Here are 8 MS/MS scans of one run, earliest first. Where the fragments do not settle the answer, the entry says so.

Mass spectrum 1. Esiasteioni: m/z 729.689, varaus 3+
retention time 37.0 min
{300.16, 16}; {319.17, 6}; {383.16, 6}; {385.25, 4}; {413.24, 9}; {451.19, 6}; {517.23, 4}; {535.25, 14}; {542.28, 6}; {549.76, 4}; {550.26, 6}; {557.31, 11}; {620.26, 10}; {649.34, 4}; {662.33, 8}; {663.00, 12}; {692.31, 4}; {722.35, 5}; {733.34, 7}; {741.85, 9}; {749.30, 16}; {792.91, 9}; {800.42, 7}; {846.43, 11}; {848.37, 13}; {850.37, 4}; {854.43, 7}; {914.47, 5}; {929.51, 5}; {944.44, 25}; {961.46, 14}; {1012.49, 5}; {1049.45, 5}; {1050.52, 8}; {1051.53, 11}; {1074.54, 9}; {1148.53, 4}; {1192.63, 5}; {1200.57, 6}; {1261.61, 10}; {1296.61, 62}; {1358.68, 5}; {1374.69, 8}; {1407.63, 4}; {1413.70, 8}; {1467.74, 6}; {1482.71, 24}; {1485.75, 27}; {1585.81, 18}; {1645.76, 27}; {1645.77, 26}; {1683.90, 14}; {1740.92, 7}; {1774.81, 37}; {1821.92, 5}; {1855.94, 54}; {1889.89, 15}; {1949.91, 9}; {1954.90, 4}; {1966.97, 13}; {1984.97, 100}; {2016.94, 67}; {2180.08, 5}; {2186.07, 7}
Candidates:
1. AVEIEYWPTHDPTLTDGSR: 0.90
Calculated mass: 2186.0280 Da; From protein: Arsenate reductase (CCNA_02429, A0A0H3CC27); Organism: Caulobacter vibrioides
Peak annotations:
{300.16, 16} b3; {319.17, 6} y3; {383.16, 6} ?; {385.25, 4} a4; {413.24, 9} b4; {451.19, 6} int PTHD; {517.23, 4} y5-H2O; {535.25, 14} y5; {542.28, 6} b5; {549.76, 4} y10++; {550.26, 6} ?; {557.31, 11} ?; {620.26, 10} ?; {649.34, 4} ?; {662.33, 8} ?; {663.00, 12} ?; {692.31, 4} ?; {722.35, 5} ?; {733.34, 7} y13-NH3++; {741.85, 9} y13++; {749.30, 16} ?; {792.91, 9} ?; {800.42, 7} ?; {846.43, 11} y8; {848.37, 13} ?; {850.37, 4} ?; {854.43, 7} ?; {914.47, 5} ?; {929.51, 5} ?; {944.44, 25} y16++; {961.46, 14} y9; {1012.49, 5} ?; {1049.45, 5} ?; {1050.52, 8} ?; {1051.53, 11} ?; {1074.54, 9} ?; {1148.53, 4} ?; {1192.63, 5} ?; {1200.57, 6} ?; {1261.61, 10} ?; {1296.61, 62} y12; {1358.68, 5} ?; {1374.69, 8} ?; {1407.63, 4} ?; {1413.70, 8} ?; {1467.74, 6} ?; {1482.71, 24} y13; {1485.75, 27} ?; {1585.81, 18} ?; {1645.76, 27} y14; {1645.77, 26} ?; {1683.90, 14} ?; {1740.92, 7} ?; {1774.81, 37} y15; {1821.92, 5} ?; {1855.94, 54} ?; {1889.89, 15} ?; {1949.91, 9} ?; {1954.90, 4} ?; {1966.97, 13} ?; {1984.97, 100} ?; {2016.94, 67} y17; {2180.08, 5} ?; {2186.07, 7} ?

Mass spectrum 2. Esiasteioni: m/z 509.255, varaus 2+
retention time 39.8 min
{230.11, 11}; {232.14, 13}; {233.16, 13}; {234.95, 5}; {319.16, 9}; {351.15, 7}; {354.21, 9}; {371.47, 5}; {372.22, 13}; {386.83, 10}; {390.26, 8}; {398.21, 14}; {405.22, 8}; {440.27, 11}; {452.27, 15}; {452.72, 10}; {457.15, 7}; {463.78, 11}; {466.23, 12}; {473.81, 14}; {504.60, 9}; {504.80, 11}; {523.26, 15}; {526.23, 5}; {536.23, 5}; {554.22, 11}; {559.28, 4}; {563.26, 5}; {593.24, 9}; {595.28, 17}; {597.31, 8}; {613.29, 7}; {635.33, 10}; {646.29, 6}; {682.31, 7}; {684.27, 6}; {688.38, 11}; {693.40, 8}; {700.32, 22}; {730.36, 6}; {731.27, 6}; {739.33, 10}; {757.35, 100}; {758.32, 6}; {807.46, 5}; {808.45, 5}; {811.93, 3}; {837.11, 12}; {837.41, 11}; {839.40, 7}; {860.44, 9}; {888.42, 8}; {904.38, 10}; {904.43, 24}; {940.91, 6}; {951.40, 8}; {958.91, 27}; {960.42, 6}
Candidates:
1. LFGSFFDGK: 0.99
Calculated mass: 1016.4967 Da; From protein: Zinc metalloprotease (CCNA_02914, A0A0H3CAA6); Organism: Caulobacter vibrioides
Peak annotations:
{230.11, 11} ?; {232.14, 13} ?; {233.16, 13} a2; {234.95, 5} ?; {319.16, 9} y3; {351.15, 7} ?; {354.21, 9} ?; {371.47, 5} ?; {372.22, 13} ?; {386.83, 10} ?; {390.26, 8} ?; {398.21, 14} ?; {405.22, 8} ?; {440.27, 11} ?; {452.27, 15} ?; {452.72, 10} ?; {457.15, 7} ?; {463.78, 11} ?; {466.23, 12} y4; {473.81, 14} ?; {504.60, 9} ?; {504.80, 11} ?; {523.26, 15} ?; {526.23, 5} ?; {536.23, 5} ?; {554.22, 11} ?; {559.28, 4} ?; {563.26, 5} ?; {593.24, 9} ?; {595.28, 17} y5-H2O; {597.31, 8} ?; {613.29, 7} y5; {635.33, 10} ?; {646.29, 6} ?; {682.31, 7} y6-H2O; {684.27, 6} ?; {688.38, 11} ?; {693.40, 8} ?; {700.32, 22} y6; {730.36, 6} ?; {731.27, 6} ?; {739.33, 10} y7-H2O; {757.35, 100} y7; {758.32, 6} ?; {807.46, 5} ?; {808.45, 5} ?; {811.93, 3} ?; {837.11, 12} ?; {837.41, 11} ?; {839.40, 7} ?; {860.44, 9} ?; {888.42, 8} ?; {904.38, 10} ?; {904.43, 24} y8; {940.91, 6} ?; {951.40, 8} ?; {958.91, 27} ?; {960.42, 6} ?

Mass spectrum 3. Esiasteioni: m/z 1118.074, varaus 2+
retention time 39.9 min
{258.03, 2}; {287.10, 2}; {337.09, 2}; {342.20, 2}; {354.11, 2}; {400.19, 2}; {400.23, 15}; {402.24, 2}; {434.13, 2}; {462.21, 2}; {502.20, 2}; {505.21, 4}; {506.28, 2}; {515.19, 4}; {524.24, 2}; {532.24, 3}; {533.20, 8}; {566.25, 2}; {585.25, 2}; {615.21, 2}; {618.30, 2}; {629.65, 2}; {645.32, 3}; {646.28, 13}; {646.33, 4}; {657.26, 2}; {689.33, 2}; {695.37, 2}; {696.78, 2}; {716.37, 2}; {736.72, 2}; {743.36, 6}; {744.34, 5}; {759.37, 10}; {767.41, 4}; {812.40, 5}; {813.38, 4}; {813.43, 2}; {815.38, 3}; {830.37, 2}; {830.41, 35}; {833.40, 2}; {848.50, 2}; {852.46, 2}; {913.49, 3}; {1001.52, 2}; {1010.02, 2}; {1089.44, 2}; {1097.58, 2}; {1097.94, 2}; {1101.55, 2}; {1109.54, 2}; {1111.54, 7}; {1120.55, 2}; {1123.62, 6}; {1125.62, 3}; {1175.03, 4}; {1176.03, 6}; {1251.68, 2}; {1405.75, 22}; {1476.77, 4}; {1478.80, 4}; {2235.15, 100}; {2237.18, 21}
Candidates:
1. NGDM(+15.99)VLLAPGQPGIIDEVPAGR: 0.90
Calculated mass: 2234.1365 Da; From protein: Metal-dependent hydrolase (CCNA_02012, A0A0H3C8R5); Organism: Caulobacter vibrioides
Peak annotations:
{258.03, 2} ?; {287.10, 2} b3; {337.09, 2} ?; {342.20, 2} ?; {354.11, 2} ?; {400.19, 2} ?; {400.23, 15} y4; {402.24, 2} ?; {434.13, 2} b4; {462.21, 2} ?; {502.20, 2} ?; {505.21, 4} a5; {506.28, 2} ?; {515.19, 4} b5-H2O; {524.24, 2} ?; {532.24, 3} ?; {533.20, 8} b5; {566.25, 2} ?; {585.25, 2} ?; {615.21, 2} ?; {618.30, 2} ?; {629.65, 2} ?; {645.32, 3} ?; {646.28, 13} b6; {646.33, 4} y13-NH3++; {657.26, 2} ?; {689.33, 2} ?; {695.37, 2} ?; {696.78, 2} ?; {716.37, 2} ?; {736.72, 2} ?; {743.36, 6} y7; {744.34, 5} ?; {759.37, 10} b7; {767.41, 4} ?; {812.40, 5} b8-H2O; {813.38, 4} b8-NH3; {813.43, 2} ?; {815.38, 3} ?; {830.37, 2} ?; {830.41, 35} b8; {833.40, 2} ?; {848.50, 2} ?; {852.46, 2} ?; {913.49, 3} ?; {1001.52, 2} ?; {1010.02, 2} ?; {1089.44, 2} ?; {1097.58, 2} ?; {1097.94, 2} ?; {1101.55, 2} ?; {1109.54, 2} prec-NH3++; {1111.54, 7} ?; {1120.55, 2} ?; {1123.62, 6} y11; {1125.62, 3} ?; {1175.03, 4} ?; {1176.03, 6} ?; {1251.68, 2} y12; {1405.75, 22} y14; {1476.77, 4} y15; {1478.80, 4} ?; {2235.15, 100} prec; {2237.18, 21} ?

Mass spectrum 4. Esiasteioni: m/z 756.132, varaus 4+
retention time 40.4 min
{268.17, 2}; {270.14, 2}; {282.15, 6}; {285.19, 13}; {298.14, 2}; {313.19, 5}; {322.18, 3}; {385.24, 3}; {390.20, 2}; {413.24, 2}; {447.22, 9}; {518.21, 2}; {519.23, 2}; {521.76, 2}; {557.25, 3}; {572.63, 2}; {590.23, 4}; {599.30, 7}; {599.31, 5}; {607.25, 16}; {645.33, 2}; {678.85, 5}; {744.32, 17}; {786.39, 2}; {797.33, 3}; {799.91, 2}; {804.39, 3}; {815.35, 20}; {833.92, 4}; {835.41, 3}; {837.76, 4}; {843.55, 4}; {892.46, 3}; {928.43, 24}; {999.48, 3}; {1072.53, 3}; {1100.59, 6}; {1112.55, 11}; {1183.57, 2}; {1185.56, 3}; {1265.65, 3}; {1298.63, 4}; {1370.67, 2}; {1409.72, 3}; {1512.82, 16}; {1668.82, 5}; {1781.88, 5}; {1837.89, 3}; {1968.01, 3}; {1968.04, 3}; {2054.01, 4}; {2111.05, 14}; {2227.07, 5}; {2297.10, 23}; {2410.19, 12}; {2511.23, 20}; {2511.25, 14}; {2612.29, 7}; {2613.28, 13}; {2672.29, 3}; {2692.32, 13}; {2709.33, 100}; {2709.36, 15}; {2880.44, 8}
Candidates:
1. AAGLPTTLADVRPEPFSADALIAHC(+57.02)GQDK: 0.99
Calculated mass: 3020.5026 Da; From protein: 3-dehydroquinate synthase (aroB, B8H332); Organism: Caulobacter vibrioides
Peak annotations:
{268.17, 2} int GLP; {270.14, 2} ?; {282.15, 6} ?; {285.19, 13} a4; {298.14, 2} ?; {313.19, 5} b4; {322.18, 3} ?; {385.24, 3} ?; {390.20, 2} y3; {413.24, 2} int LPTT; {447.22, 9} y4; {518.21, 2} ?; {519.23, 2} ?; {521.76, 2} ?; {557.25, 3} ?; {572.63, 2} ?; {590.23, 4} y5-NH3; {599.30, 7} int PTTLAD; {599.31, 5} ?; {607.25, 16} y5; {645.33, 2} ?; {678.85, 5} ?; {744.32, 17} y6; {786.39, 2} ?; {797.33, 3} y7-H2O; {799.91, 2} ?; {804.39, 3} ?; {815.35, 20} y7; {833.92, 4} ?; {835.41, 3} ?; {837.76, 4} y23+++; {843.55, 4} ?; {892.46, 3} ?; {928.43, 24} y8; {999.48, 3} ?; {1072.53, 3} ?; {1100.59, 6} ?; {1112.55, 11} y10; {1183.57, 2} ?; {1185.56, 3} ?; {1265.65, 3} ?; {1298.63, 4} y12; {1370.67, 2} ?; {1409.72, 3} ?; {1512.82, 16} ?; {1668.82, 5} ?; {1781.88, 5} ?; {1837.89, 3} y17-H2O; {1968.01, 3} ?; {1968.04, 3} ?; {2054.01, 4} ?; {2111.05, 14} y19; {2227.07, 5} ?; {2297.10, 23} y21; {2410.19, 12} y22; {2511.23, 20} y23; {2511.25, 14} ?; {2612.29, 7} y24; {2613.28, 13} y24 isotope; {2672.29, 3} ?; {2692.32, 13} y25-NH3; {2709.33, 100} y25; {2709.36, 15} ?; {2880.44, 8} ?

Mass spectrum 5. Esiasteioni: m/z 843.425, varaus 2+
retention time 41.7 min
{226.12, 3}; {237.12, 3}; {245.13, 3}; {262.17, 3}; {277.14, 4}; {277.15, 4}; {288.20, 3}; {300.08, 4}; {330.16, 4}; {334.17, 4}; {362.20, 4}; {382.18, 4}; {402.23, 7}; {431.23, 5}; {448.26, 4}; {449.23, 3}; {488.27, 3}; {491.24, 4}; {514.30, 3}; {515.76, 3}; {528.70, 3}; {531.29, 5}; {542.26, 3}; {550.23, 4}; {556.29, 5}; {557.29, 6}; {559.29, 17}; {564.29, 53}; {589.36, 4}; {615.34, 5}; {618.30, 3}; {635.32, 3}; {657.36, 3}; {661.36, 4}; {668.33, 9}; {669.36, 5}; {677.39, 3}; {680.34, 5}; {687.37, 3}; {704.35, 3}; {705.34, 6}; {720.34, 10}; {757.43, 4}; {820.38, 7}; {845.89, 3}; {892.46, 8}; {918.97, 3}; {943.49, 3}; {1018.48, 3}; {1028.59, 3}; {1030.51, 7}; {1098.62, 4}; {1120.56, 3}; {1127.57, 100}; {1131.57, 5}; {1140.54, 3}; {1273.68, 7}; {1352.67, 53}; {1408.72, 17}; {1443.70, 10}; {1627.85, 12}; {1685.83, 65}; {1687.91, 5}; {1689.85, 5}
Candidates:
1. YGLPQPPIGC(+57.02)EWIR: 0.90
Calculated mass: 1684.8395 Da; From protein: Nickel/cobalt transporter regulator (CCNA_02205, A0A0H3C9T6); Organism: Caulobacter vibrioides
Peak annotations:
{226.12, 3} int PQ; {237.12, 3} ?; {245.13, 3} ?; {262.17, 3} ?; {277.14, 4} ?; {277.15, 4} ?; {288.20, 3} y2; {300.08, 4} ?; {330.16, 4} ?; {334.17, 4} b3; {362.20, 4} ?; {382.18, 4} ?; {402.23, 7} ?; {431.23, 5} b4; {448.26, 4} ?; {449.23, 3} ?; {488.27, 3} ?; {491.24, 4} ?; {514.30, 3} ?; {515.76, 3} y8++; {528.70, 3} ?; {531.29, 5} a5; {542.26, 3} b5-NH3; {550.23, 4} ?; {556.29, 5} ?; {557.29, 6} ?; {559.29, 17} b5; {564.29, 53} y9++; {589.36, 4} ?; {615.34, 5} ?; {618.30, 3} ?; {635.32, 3} ?; {657.36, 3} ?; {661.36, 4} ?; {668.33, 9} y11-NH3++; {669.36, 5} ?; {677.39, 3} ?; {680.34, 5} ?; {687.37, 3} ?; {704.35, 3} ?; {705.34, 6} ?; {720.34, 10} ?; {757.43, 4} ?; {820.38, 7} y6; {845.89, 3} ?; {892.46, 8} ?; {918.97, 3} ?; {943.49, 3} ?; {1018.48, 3} ?; {1028.59, 3} ?; {1030.51, 7} y8; {1098.62, 4} ?; {1120.56, 3} ?; {1127.57, 100} y9; {1131.57, 5} ?; {1140.54, 3} ?; {1273.68, 7} ?; {1352.67, 53} y11; {1408.72, 17} ?; {1443.70, 10} ?; {1627.85, 12} ?; {1685.83, 65} ?; {1687.91, 5} ?; {1689.85, 5} ?

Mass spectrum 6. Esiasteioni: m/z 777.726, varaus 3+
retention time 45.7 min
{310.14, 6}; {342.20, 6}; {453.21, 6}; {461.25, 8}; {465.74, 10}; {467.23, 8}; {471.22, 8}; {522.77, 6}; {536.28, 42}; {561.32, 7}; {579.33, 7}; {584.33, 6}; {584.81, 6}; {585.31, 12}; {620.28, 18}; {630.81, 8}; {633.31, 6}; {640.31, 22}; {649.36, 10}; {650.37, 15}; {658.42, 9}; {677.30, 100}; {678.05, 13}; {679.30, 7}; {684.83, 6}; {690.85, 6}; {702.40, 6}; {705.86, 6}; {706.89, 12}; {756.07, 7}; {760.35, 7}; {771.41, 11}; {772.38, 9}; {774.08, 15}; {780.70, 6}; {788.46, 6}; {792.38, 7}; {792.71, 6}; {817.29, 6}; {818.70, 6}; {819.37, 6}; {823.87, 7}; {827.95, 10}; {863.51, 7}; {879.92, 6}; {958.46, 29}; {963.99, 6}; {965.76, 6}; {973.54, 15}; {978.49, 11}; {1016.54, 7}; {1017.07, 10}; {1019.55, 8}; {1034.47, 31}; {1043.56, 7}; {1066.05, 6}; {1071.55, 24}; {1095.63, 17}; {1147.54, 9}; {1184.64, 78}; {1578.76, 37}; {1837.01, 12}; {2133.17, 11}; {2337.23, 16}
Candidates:
1. SKGNVM(+15.99)DPLILIDELGC(+57.02)DAVR: 0.90
Calculated mass: 2330.1610 Da; From protein: Valine--tRNA ligase (valS, Q9A8N3); Organism: Caulobacter vibrioides
Peak annotations:
{310.14, 6} ?; {342.20, 6} int LID; {453.21, 6} ?; {461.25, 8} ?; {465.74, 10} ?; {467.23, 8} ?; {471.22, 8} b9-NH3++; {522.77, 6} ?; {536.28, 42} b10++; {561.32, 7} ?; {579.33, 7} ?; {584.33, 6} ?; {584.81, 6} ?; {585.31, 12} ?; {620.28, 18} y5; {630.81, 8} y11++; {633.31, 6} b6; {640.31, 22} ?; {649.36, 10} b12++; {650.37, 15} ?; {658.42, 9} ?; {677.30, 100} y6; {678.05, 13} ?; {679.30, 7} ?; {684.83, 6} ?; {690.85, 6} ?; {702.40, 6} ?; {705.86, 6} ?; {706.89, 12} b13++; {756.07, 7} ?; {760.35, 7} ?; {771.41, 11} b14++; {772.38, 9} y7-H2O; {774.08, 15} ?; {780.70, 6} ?; {788.46, 6} ?; {792.38, 7} ?; {792.71, 6} ?; {817.29, 6} ?; {818.70, 6} ?; {819.37, 6} ?; {823.87, 7} ?; {827.95, 10} b15++; {863.51, 7} ?; {879.92, 6} ?; {958.46, 29} b9; {963.99, 6} y17-H2O++; {965.76, 6} ?; {973.54, 15} ?; {978.49, 11} ?; {1016.54, 7} ?; {1017.07, 10} ?; {1019.55, 8} ?; {1034.47, 31} y9; {1043.56, 7} a10; {1066.05, 6} ?; {1071.55, 24} b10; {1095.63, 17} ?; {1147.54, 9} y10; {1184.64, 78} b11; {1578.76, 37} ?; {1837.01, 12} ?; {2133.17, 11} ?; {2337.23, 16} ?

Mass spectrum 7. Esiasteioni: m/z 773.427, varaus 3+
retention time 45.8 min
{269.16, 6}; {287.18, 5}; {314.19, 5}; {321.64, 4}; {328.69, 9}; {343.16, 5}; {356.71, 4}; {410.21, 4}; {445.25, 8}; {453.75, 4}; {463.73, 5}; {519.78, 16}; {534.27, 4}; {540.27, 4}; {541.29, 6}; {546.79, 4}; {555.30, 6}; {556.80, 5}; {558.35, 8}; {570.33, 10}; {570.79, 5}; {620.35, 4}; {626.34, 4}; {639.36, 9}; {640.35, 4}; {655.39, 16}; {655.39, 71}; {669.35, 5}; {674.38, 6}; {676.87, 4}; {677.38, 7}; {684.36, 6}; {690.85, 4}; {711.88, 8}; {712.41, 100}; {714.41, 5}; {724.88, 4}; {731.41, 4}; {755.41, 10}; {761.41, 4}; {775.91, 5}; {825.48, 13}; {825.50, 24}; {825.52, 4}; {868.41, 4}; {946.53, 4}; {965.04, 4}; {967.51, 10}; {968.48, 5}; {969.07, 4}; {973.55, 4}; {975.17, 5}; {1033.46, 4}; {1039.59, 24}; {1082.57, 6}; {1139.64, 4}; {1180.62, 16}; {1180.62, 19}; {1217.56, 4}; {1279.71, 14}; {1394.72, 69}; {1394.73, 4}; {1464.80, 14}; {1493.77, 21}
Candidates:
1. LKDAPDDLVAAAVDVLGPIAQAR: 0.90
Calculated mass: 2317.2642 Da; From protein: Thiamine-phosphate synthase (thiE, A0A0H3CD41); Organism: Caulobacter vibrioides
Peak annotations:
{269.16, 6} ?; {287.18, 5} ?; {314.19, 5} ?; {321.64, 4} ?; {328.69, 9} ?; {343.16, 5} ?; {356.71, 4} y7++; {410.21, 4} ?; {445.25, 8} y4; {453.75, 4} ?; {463.73, 5} ?; {519.78, 16} b10++; {534.27, 4} ?; {540.27, 4} ?; {541.29, 6} ?; {546.79, 4} b11-NH3++; {555.30, 6} b11++; {556.80, 5} ?; {558.35, 8} ?; {570.33, 10} ?; {570.79, 5} ?; {620.35, 4} ?; {626.34, 4} ?; {639.36, 9} ?; {640.35, 4} b13++; {655.39, 16} ?; {655.39, 71} y6; {669.35, 5} ?; {674.38, 6} ?; {676.87, 4} ?; {677.38, 7} ?; {684.36, 6} ?; {690.85, 4} ?; {711.88, 8} ?; {712.41, 100} y7; {714.41, 5} ?; {724.88, 4} ?; {731.41, 4} ?; {755.41, 10} ?; {761.41, 4} ?; {775.91, 5} ?; {825.48, 13} ?; {825.50, 24} y8; {825.52, 4} ?; {868.41, 4} ?; {946.53, 4} ?; {965.04, 4} ?; {967.51, 10} b9; {968.48, 5} ?; {969.07, 4} ?; {973.55, 4} ?; {975.17, 5} ?; {1033.46, 4} ?; {1039.59, 24} y10; {1082.57, 6} ?; {1139.64, 4} ?; {1180.62, 16} ?; {1180.62, 19} b12; {1217.56, 4} ?; {1279.71, 14} ?; {1394.72, 69} b14; {1394.73, 4} ?; {1464.80, 14} ?; {1493.77, 21} b15

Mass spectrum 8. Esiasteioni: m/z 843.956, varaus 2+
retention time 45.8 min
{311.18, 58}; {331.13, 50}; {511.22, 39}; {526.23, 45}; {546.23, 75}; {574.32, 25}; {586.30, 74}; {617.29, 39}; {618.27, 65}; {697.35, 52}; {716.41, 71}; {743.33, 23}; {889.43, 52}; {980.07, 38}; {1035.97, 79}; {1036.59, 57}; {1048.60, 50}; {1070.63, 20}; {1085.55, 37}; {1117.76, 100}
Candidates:
1. SVEETAAAVINLLSGGR: 0.60
Peak annotations:
{311.18, 58} ?; {331.13, 50} ?; {511.22, 39} ?; {526.23, 45} ?; {546.23, 75} ?; {574.32, 25} ?; {586.30, 74} ?; {617.29, 39} b6; {618.27, 65} ?; {697.35, 52} ?; {716.41, 71} y7; {743.33, 23} ?; {889.43, 52} ?; {980.07, 38} ?; {1035.97, 79} ?; {1036.59, 57} ?; {1048.60, 50} ?; {1070.63, 20} y11; {1085.55, 37} b11; {1117.76, 100} ?

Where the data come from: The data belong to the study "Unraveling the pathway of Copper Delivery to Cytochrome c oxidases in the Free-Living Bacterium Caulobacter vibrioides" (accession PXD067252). This one is from Caulobacter vibrioides NA1000. Sample details: strain: NA1000; material: whole cells. Peptides were produced with trypsin as the protease. Recorded on timsTOF Pro.